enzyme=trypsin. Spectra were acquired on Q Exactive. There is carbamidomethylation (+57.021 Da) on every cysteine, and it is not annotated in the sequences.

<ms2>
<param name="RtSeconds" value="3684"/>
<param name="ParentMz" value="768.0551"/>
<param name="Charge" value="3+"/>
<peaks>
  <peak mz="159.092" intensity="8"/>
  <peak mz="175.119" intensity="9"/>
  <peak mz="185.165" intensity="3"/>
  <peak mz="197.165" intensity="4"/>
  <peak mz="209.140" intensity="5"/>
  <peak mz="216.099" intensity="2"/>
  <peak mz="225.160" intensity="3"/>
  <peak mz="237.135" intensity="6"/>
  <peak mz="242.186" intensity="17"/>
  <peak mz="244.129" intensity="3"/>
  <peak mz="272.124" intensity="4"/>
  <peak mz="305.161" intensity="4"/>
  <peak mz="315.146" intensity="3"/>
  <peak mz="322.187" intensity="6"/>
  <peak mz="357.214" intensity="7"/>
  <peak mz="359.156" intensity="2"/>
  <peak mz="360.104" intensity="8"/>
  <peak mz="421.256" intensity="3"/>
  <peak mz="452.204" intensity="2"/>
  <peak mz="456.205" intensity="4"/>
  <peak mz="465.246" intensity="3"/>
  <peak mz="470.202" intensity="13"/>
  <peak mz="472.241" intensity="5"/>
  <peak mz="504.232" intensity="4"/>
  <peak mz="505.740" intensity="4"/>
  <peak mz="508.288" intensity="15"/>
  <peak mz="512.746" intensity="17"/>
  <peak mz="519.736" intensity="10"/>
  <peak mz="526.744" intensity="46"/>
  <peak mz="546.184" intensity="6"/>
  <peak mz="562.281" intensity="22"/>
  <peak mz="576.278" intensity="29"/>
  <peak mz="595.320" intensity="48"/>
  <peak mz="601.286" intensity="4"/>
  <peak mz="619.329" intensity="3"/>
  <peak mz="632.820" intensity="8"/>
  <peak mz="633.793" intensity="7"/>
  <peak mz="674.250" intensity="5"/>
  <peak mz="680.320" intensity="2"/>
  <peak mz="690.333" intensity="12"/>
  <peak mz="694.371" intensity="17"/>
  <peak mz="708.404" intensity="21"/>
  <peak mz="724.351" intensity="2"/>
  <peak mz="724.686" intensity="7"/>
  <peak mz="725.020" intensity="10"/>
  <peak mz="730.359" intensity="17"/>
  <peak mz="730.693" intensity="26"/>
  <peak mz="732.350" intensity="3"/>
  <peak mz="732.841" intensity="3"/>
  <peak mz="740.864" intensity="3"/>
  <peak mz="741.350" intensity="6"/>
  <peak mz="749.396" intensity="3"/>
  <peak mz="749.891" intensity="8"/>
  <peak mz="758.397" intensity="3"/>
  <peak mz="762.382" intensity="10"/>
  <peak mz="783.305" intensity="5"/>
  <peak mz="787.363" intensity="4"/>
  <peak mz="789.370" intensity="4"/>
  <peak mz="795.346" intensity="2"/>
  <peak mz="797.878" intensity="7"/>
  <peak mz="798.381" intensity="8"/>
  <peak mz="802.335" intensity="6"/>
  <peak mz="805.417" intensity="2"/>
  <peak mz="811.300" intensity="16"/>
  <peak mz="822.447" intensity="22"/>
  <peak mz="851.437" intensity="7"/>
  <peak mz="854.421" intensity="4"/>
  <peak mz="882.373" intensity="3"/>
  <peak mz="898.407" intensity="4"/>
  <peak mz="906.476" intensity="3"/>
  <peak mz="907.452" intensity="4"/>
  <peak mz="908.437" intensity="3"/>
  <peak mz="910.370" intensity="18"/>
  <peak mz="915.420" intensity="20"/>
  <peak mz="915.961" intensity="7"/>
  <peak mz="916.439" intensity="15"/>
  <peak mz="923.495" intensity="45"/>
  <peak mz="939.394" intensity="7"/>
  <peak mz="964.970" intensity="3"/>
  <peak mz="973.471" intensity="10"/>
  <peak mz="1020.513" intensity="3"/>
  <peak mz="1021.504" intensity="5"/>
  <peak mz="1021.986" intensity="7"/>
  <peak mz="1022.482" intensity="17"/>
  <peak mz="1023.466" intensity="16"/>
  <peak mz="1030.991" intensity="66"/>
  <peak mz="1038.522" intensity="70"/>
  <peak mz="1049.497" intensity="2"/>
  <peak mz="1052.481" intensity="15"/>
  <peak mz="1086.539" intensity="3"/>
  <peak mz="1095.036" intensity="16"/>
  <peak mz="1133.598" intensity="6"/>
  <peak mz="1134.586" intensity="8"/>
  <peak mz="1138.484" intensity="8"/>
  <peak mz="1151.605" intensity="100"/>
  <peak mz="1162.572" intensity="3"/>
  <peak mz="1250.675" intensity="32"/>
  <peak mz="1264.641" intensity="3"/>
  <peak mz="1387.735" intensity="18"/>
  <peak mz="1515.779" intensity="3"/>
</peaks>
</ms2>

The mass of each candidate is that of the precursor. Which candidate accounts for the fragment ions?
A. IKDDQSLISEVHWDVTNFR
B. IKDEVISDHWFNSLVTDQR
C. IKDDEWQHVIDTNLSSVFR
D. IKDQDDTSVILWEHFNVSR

Pick C, IKDDEWQHVIDTNLSSVFR. Matched b and y ions per candidate: 9 for A, 6 for B, 35 for C and 7 for D.

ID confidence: confident, 99%
Peak assignments:
ion	m/z
W immonium	159.092
y(1)	175.119
int. HV-28	209.140
int. TN	216.099
b(2)-17	225.160
int. HV	237.135
b(2)	242.186
int. KD	244.129
y(2)-17	305.161
int. WQ	315.146
y(2)	322.187
b(3)	357.214
int. KDD	359.156
int. DDE	360.104
y(3)	421.256
int. WQH	452.204
int. HVID	465.246
b(4)	472.241
y(4)	508.288
b(8)^2	526.744
int. DDEW	546.184
b(9)^2	576.278
y(5)	595.320
b(5)	601.286
b(10)^2	632.820
b(11)^2	690.333
y(12)^2	694.371
y(6)	708.404
y(18)^3	730.359
y(18)^3+i	730.693
b(12)-17^2	732.350
b(12)-17^2+i	732.841
b(12)^2	740.864
y(13)-18^2	749.396
y(13)-17^2	749.891
y(13)^2	758.397
precursor-17^3	762.382
b(6)	787.363
b(13)-17^2	789.370
b(13)^2	797.878
b(13)^2+i	798.381
y(7)-17	805.417
y(7)	822.447
y(14)^2	851.437
b(14)^2	854.421
y(8)-17	906.476
y(15)-17^2	907.452
b(7)	915.420
y(15)^2	915.961
b(7)+i	916.439
y(8)	923.495
y(16)-17^2	964.970
y(16)^2	973.471
y(9)-18	1020.513
y(9)-17	1021.504
y(17)-18^2	1021.986
y(17)-17^2	1022.482
y(17)^2	1030.991
y(9)	1038.522
b(8)	1052.481
y(18)^2	1095.036
y(10)-18	1133.598
y(10)-17	1134.586
y(10)	1151.605
y(11)	1250.675
b(10)	1264.641
y(12)	1387.735
y(13)	1515.779